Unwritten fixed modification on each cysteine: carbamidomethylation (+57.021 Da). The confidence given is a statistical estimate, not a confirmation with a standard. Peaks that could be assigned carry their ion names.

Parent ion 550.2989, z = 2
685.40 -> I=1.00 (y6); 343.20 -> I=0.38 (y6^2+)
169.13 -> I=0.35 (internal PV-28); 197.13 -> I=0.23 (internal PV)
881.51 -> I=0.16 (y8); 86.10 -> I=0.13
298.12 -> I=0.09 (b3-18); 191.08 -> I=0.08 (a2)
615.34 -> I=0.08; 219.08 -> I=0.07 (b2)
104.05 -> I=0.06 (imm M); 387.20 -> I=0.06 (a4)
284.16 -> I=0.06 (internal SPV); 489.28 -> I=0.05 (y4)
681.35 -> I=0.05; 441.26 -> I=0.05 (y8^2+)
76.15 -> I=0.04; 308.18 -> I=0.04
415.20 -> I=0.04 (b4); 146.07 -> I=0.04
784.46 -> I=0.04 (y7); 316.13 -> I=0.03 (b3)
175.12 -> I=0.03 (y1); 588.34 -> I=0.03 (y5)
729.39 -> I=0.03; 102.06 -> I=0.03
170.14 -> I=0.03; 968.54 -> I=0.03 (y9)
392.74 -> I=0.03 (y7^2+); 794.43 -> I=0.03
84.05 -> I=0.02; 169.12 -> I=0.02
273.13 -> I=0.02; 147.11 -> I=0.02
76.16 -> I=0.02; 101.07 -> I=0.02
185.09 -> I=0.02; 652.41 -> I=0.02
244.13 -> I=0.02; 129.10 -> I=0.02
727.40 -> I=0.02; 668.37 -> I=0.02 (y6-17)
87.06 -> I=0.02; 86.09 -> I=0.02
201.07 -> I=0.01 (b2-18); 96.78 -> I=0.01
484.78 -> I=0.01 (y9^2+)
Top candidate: MSPVPVSVQR
Confidence: 99%
Alternatives: none
Precursor mass error: -2.1 ppm | Matched intensity: 79% | Cleavages seen: 7 of 9 | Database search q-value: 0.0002 | Precursor neutral mass: 1098.583 Da | Stretches of unproven order: S7-Q9

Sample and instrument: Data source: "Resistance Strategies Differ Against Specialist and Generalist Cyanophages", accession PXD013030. Conditions of this sample: organism: Synechococcus; treatment: cyanophage infection. The proteins had been digested by trypsin. Fragmentation was carried out by HCD, with Q Exactive as the instrument.